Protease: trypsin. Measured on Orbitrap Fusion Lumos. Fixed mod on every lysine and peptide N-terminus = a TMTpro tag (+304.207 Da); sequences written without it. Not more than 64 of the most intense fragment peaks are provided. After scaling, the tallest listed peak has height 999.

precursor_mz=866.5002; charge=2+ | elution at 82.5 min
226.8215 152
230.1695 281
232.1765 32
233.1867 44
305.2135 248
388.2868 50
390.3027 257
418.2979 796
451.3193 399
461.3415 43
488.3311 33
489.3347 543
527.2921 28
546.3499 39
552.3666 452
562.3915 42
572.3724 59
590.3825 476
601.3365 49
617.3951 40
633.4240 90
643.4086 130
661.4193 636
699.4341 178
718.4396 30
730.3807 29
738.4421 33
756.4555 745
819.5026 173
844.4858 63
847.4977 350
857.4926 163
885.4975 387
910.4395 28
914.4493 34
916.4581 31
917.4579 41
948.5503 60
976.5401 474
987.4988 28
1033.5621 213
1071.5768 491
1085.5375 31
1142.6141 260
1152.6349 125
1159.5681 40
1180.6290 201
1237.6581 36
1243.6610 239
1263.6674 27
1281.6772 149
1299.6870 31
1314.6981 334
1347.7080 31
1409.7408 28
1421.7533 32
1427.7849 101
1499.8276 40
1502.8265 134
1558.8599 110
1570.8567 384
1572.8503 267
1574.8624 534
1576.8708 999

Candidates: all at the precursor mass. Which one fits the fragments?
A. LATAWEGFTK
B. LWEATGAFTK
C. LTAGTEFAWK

Choose A, LATAWEGFTK. b and y ions matched: 18 for A, 8 for B and 6 for C.

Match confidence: high
Peak identities: 305.2135 [intact tag] | 390.3027 [a1] | 418.2979 [b1] | 451.3193 [y1] | 461.3415 [a2] | 489.3347 [b2] | 527.2921 [y6-18^2] | 552.3666 [y2] | 562.3915 [a3] | 572.3724 [b3-18] | 590.3825 [b3] | 633.4240 [a4] | 643.4086 [b4-18] | 661.4193 [b4] | 699.4341 [y3] | 738.4421 [y4-18] | 756.4555 [y4] | 819.5026 [a5] | 847.4977 [b5] | 857.4926 [parent-18^2] | 885.4975 [y5] | 948.5503 [a6] | 976.5401 [b6] | 1033.5621 [b7] | 1071.5768 [y6] | 1142.6141 [y7] | 1152.6349 [a8] | 1180.6290 [b8] | 1243.6610 [y8] | 1263.6674 [b9-18] | 1281.6772 [b9] | 1314.6981 [y9]